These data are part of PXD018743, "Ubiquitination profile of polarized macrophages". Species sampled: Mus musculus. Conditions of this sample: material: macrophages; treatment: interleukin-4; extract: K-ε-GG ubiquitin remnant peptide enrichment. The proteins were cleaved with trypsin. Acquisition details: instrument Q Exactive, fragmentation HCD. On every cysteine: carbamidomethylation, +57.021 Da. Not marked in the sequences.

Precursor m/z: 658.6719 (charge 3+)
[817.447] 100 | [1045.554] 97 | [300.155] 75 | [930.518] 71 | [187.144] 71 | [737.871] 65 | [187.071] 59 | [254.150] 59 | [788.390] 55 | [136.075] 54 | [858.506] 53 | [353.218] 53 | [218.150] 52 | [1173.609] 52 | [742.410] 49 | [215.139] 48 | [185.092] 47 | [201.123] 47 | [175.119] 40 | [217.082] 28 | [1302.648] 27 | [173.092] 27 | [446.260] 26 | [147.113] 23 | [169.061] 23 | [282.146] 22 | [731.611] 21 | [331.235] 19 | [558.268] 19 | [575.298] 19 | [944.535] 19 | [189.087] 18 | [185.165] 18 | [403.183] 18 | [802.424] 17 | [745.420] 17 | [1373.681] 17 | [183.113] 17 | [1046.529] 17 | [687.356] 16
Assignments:
y1+ +K	147.11
y2+ +A	218.15
y3+ +I	331.24
y4+ +D	446.26
y5+ +E	575.30
y6+ +K[GG]	817.45
y7+ +I	930.52
y8+ +D	1045.55
y9+ +Q	1173.61
y10+ +E	1302.65
y11+ +A	1373.68
y11++	687.36
y12++ +T	737.87
y13++ +T	788.39
b2+ +EG	187.07
b3+ +I	300.16
y2-NH3+	201.12
y5-NH3+	558.27
b2-H2O+	169.06
b3-H2O+	282.15
internal TA	173.09
internal TTAE	403.18
Sequence: EGIVTTAEQDIK[GG]EDIAK (almost certain, 99%)
Elemental formula: C83H140N22O33 | Monoisotopic mass: 1972.9953 Da | Explained intensity: 59% | Backbone bonds with an ion: 15 of 16 | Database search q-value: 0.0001 | Source protein: Heat shock protein 75 kDa, mitochondrial (Trap1, Q9CQN1) | Location: 452-468 | Observed mass: 1972.994 Da | Order not fixed by the main ion series: E1-G2